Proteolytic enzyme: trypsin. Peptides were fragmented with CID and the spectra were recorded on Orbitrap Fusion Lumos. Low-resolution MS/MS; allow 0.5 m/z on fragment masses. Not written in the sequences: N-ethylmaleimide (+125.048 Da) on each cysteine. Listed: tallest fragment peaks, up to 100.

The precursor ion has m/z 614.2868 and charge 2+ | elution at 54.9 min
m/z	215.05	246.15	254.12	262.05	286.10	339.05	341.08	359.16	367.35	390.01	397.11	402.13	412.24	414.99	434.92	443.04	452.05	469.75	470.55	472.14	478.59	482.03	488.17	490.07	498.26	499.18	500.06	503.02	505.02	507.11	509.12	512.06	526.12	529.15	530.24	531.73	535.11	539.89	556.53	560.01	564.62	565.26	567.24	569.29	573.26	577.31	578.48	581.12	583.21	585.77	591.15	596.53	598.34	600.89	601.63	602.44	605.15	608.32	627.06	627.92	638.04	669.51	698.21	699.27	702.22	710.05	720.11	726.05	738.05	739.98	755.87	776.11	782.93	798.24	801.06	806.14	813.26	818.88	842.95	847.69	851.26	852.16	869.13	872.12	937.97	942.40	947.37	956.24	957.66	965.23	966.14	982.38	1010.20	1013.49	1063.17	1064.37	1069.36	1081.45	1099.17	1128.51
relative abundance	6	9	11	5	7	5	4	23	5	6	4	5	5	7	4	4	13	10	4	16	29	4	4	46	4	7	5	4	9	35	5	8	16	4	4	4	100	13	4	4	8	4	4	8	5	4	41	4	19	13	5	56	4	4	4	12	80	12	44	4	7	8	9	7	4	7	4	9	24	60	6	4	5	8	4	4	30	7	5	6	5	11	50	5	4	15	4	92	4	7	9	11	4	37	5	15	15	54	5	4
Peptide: ASLSELHCDK - firm
Chemical formula: C51H82N14O19S; Theoretical neutral mass: 1226.5601 Da; Precursor mass error: -0.9 ppm; Bonds covered: 9 of 9; Precursor neutral mass: 1226.559 Da; Termini: one end was not made by the enzyme; Residues whose order the peaks leave open: none
Peak annotations:
- 535.11: y8²⁺
- 956.24: y7
- 605.15: precursor-H2O²⁺
- 739.98: y5
- 1081.45: b9
- 869.13: y6
- 490.07: y3
- 627.06: y4
- 578.48: y9²⁺
- 478.59: y7²⁺
- 738.05: b7
- 359.16: b4
- 583.21: b6-H2O
- 472.14: y3-H2O
- 526.12: y8-H2O²⁺
- 1069.36: y8
- 852.16: y6-NH3
- 254.12: b3-H2O
- 966.14: b8
- 851.26: y6-H2O
- 262.05: y2
- 488.17: b5
- 720.11: b7-H2O
- 627.92: y4+i
- 341.08: b4-H2O